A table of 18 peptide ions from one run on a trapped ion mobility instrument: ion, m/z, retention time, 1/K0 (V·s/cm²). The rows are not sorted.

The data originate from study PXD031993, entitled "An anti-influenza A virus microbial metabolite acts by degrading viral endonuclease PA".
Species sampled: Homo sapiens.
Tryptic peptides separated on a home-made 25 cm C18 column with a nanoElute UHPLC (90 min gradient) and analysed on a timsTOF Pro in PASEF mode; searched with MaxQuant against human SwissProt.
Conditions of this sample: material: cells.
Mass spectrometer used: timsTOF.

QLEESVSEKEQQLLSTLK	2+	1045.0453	58.2	1.303
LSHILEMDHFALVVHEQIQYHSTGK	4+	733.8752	58.2	0.936
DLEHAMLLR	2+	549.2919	44.8	0.901
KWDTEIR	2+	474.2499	16.3	0.845
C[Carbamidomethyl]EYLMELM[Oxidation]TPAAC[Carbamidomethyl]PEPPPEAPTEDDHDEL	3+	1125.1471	79.4	1.071
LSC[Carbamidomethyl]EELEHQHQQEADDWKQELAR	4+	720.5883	33.7	0.961
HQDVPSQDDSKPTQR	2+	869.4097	7.1	1.076
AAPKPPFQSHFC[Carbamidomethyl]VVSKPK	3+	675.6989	26.5	1.009
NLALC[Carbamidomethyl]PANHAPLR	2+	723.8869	29.8	1.014
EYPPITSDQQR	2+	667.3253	19.6	0.966
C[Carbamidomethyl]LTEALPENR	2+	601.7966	26.1	0.899
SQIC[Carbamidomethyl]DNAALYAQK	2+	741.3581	25.5	1.033
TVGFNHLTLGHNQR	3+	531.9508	24.3	0.855
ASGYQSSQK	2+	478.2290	2.3	0.812
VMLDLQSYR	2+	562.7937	45.7	0.930
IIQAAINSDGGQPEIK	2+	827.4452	33.9	1.100
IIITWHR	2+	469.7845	34.0	0.837
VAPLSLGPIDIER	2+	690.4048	66.3	0.985